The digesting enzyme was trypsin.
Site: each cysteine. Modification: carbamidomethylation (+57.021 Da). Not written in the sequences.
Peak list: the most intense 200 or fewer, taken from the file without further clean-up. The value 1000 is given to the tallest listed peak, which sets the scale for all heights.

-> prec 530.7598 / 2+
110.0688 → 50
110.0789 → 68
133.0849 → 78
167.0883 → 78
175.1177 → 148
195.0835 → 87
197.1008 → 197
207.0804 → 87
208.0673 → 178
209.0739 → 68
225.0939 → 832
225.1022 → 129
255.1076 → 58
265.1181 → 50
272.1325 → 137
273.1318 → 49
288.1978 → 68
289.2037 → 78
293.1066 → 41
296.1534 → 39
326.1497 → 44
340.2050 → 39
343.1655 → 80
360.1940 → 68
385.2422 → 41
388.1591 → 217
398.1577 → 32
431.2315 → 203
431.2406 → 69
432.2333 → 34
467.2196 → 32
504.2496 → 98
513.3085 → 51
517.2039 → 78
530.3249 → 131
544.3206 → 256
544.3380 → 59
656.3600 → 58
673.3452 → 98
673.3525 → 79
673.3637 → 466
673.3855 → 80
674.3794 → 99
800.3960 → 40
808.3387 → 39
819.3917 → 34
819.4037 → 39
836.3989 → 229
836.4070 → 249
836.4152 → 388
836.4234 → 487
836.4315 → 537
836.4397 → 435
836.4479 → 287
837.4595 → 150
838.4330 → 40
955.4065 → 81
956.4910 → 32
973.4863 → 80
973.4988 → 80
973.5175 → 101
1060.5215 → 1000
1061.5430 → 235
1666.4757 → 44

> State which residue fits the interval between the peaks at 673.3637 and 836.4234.
The distance between the peaks is 163.0597, which fits the residue mass of tyrosine (Y), 163.0633.

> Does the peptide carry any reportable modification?
No modification to report.

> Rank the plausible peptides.
SHYELAANR
Confidence in the match: 99%

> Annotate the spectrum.
ion	m/z
Imm-H	110.0688
y1	175.1177
a2	197.1008
b2	225.1022
y2-17	272.1325
y3	360.1940
b3	388.1591
y4	431.2406
b4	517.2039
y5	544.3206
y6	673.3637
y7-17	819.4037
y7	836.4234
y8	973.4863
precursor	1060.5215

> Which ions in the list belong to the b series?
b2, b3 and b4.

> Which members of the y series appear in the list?
y1, y3, y4, y5, y6, y7 and y8.

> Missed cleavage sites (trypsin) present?
Zero.